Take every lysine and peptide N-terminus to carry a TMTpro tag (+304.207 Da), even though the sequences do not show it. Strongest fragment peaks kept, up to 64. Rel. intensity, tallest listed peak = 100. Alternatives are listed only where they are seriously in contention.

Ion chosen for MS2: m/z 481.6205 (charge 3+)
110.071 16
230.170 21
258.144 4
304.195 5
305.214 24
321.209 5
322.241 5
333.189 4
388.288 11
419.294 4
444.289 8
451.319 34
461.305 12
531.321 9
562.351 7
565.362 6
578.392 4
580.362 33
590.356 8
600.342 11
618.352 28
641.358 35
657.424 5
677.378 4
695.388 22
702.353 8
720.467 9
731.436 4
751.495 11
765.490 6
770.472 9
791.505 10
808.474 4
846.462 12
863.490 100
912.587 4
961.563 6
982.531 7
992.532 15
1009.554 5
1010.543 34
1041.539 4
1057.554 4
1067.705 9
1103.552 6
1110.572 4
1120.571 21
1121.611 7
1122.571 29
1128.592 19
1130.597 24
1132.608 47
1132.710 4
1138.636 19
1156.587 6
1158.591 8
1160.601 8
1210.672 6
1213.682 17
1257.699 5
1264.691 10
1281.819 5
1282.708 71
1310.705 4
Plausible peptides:
  RSSLDEK (prob. 99%)
Modifications: only the fixed ones; Elemental formula: C49[13C]14H109N13[15N]4O20; Calculated monoisotopic mass: 1441.8386 Da; Precursor mass error: +0.7 ppm; Cleavages seen: 5 of 6; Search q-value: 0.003; Protein match: Arginine and glutamate-rich protein 1 (Arglu1, Q3UL36); Taxon: Mus musculus; Neutral mass: 1441.840 Da; Stretches of unproven order: none
Matched peaks: 305.214: cleaved tag | 451.319: y(1)+ | 531.321: b(2)-NH3+ | 562.351: y(2)-H2O+ | 580.362: y(2)+ | 618.352: b(3)-NH3+ | 677.378: y(3)-H2O+ | 695.388: y(3)+ | 731.436: b(4)-NH3+ | 808.474: y(4)+ | 846.462: b(5)-NH3+ | 863.490: b(5)+ | 982.531: y(6)+ | 992.532: b(6)+

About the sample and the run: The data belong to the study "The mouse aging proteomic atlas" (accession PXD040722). Source species: Mus musculus. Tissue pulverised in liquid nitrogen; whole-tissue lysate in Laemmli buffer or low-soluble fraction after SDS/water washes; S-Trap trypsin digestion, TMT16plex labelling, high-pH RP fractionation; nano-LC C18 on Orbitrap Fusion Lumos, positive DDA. Enzymatic digestion was performed using trypsin. The measurements were made on Orbitrap Fusion Lumos.